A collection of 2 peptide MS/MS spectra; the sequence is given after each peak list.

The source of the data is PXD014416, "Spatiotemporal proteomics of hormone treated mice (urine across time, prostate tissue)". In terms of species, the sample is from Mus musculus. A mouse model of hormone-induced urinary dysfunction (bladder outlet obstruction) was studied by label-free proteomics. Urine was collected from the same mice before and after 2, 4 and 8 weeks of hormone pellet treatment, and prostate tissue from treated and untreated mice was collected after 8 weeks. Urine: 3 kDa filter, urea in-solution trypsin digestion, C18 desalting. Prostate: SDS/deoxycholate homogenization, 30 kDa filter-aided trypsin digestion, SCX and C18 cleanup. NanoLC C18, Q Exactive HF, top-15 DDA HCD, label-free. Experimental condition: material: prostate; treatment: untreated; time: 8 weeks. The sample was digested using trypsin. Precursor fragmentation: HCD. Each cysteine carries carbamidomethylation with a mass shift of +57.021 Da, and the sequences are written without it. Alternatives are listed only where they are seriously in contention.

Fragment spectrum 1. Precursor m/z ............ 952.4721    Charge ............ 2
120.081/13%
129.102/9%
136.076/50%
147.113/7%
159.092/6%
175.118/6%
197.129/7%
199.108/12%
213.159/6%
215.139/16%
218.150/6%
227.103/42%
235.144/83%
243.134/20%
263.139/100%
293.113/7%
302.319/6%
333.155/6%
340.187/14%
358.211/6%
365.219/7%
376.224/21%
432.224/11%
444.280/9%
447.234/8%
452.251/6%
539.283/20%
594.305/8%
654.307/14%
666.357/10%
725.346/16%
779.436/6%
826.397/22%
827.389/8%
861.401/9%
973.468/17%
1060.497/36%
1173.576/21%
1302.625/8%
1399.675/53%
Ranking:
- YVLEPEISFTADSSFAK, probability 99%
Peak labels: 147.113: y1, 218.150: y2, 365.219: y3, 452.251: y4, 539.283: y5, 654.307: y6, 725.346: y7, 826.397: y8, 973.468: y9, 1060.497: y10, 1173.576: y11, 1302.625: y12, 1399.675: y13, 263.139: b2, 376.224: b3, 129.102: y1-18, 358.211: b3-18, 235.144: a2, 199.108: int. EP-28, 213.159: int. VL, 215.139: int. LE-28, 227.103: int. EP, 243.134: int. LE, 340.187: int. LEP, 120.081: imm. F, 136.076: imm. Y

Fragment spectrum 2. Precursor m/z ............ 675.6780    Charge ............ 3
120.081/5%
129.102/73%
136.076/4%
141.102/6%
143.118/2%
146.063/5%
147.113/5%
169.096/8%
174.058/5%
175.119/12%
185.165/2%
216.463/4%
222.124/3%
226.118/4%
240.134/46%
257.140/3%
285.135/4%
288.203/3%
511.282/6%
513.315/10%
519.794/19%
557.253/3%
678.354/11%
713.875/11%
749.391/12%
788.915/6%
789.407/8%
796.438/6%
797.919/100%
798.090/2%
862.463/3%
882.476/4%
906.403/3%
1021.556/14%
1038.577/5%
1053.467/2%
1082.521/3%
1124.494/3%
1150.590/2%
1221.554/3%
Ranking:
- (+42.01)-MEKPAASTEPQGSRPALGR, probability 90%
Peak labels: 175.119: y1, 513.315: y5, 1038.577: y10, 519.794: y10^2, 678.354: y13^2, 713.875: y14^2, 749.391: y15^2, 797.919: y16^2, 174.058: b1, 796.438: y8-17, 1021.556: y10-17, 511.282: y10-17^2, 1150.590: y11-17, 788.915: y16-18^2, 789.407: y16-17^2, 146.063: a1, 141.102: int. PA-28, 169.096: int. PA, 226.118: int. PQ, 240.134: int. PAA, 557.253: int. PAASTE